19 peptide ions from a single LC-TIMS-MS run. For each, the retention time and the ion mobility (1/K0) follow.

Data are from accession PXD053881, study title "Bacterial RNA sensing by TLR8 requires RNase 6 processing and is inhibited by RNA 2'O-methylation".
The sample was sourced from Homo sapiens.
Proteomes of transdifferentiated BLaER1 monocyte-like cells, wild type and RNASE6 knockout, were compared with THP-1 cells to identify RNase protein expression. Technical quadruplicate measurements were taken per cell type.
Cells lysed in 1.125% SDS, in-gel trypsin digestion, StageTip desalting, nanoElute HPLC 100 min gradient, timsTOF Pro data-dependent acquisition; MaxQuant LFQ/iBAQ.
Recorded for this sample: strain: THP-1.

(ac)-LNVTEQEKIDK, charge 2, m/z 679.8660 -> 1/K0 0.994, RT 29.0 min
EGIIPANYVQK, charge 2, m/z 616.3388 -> 1/K0 0.931, RT 44.8 min
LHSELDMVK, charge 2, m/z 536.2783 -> 1/K0 0.879, RT 22.7 min
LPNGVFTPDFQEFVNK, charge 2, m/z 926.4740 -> 1/K0 1.130, RT 82.4 min
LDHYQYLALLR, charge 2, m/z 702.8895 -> 1/K0 1.019, RT 64.2 min
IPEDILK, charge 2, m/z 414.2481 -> 1/K0 0.774, RT 36.0 min
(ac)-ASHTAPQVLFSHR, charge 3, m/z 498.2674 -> 1/K0 0.807, RT 26.9 min
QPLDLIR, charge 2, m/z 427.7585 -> 1/K0 0.797, RT 43.7 min
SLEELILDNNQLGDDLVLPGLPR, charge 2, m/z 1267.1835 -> 1/K0 1.304, RT 92.7 min
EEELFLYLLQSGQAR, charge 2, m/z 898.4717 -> 1/K0 1.118, RT 88.0 min
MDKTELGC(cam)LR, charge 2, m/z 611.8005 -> 1/K0 0.929, RT 22.3 min
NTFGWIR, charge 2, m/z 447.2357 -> 1/K0 0.797, RT 50.2 min
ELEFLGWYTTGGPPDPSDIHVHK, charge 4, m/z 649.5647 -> 1/K0 0.848, RT 78.1 min
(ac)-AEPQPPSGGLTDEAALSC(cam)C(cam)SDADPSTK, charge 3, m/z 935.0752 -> 1/K0 1.006, RT 64.3 min
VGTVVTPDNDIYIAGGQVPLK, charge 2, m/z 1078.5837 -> 1/K0 1.214, RT 71.3 min
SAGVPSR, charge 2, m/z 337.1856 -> 1/K0 0.677, RT 5.4 min
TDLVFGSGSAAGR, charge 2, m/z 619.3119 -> 1/K0 0.912, RT 36.6 min
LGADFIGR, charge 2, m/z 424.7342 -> 1/K0 0.755, RT 38.7 min
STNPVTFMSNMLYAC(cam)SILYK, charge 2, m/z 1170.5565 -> 1/K0 1.281, RT 92.8 min